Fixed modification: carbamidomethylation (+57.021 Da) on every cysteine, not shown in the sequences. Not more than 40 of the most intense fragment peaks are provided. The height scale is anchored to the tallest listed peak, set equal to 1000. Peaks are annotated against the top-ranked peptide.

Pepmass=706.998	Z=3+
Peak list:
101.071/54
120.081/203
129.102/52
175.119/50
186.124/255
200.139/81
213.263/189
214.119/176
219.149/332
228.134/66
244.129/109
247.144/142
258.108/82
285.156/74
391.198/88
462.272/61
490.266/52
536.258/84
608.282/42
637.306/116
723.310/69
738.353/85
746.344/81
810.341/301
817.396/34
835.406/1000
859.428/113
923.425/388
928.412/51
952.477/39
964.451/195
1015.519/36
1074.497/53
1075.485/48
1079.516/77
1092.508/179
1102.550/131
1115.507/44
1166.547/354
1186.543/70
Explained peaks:
- y7+, 835.406
- a2+, 186.124
- y8+, 964.451
- y9+, 1092.508
- b2+, 214.119
- y5+, 637.306
- y6+, 738.353
- y4+, 536.258
- QE internal, 258.108
- VQ-CO internal, 200.139
- b3+, 285.156
- VQ internal, 228.134
- Imm-Q, 101.071
- y9-H2O+, 1074.497
- b12+, 928.412
- y1+, 175.119
- y9-NH3+, 1075.485
Proposed sequence: NVASGGGGVGDGVQEPTTGNW[Trp->Kynurenin]R - fairly high
PTMs: oxidation to kynurenine on W21
Formula: C86H135N29O34
Theoretical neutral mass: 2117.9726 Da
Share of listed intensity explained: 47%
Protein match: Dynamin-1-like protein (DNM1L, O00429)
Protein positions: 569-590
Taxon: Homo sapiens

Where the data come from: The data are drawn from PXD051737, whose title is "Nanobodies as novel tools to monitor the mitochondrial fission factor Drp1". Sample from Homo sapiens. The sample: strain: HEK293; material: cell lysate pull-down (bound fraction); extract: nanotrap immunoprecipitation. The peptides come from proteins digested with trypsin. Instrument used: Q Exactive HF. Peaks come from MaxQuant's processed lists, in which most multiply charged fragments are given as 1+.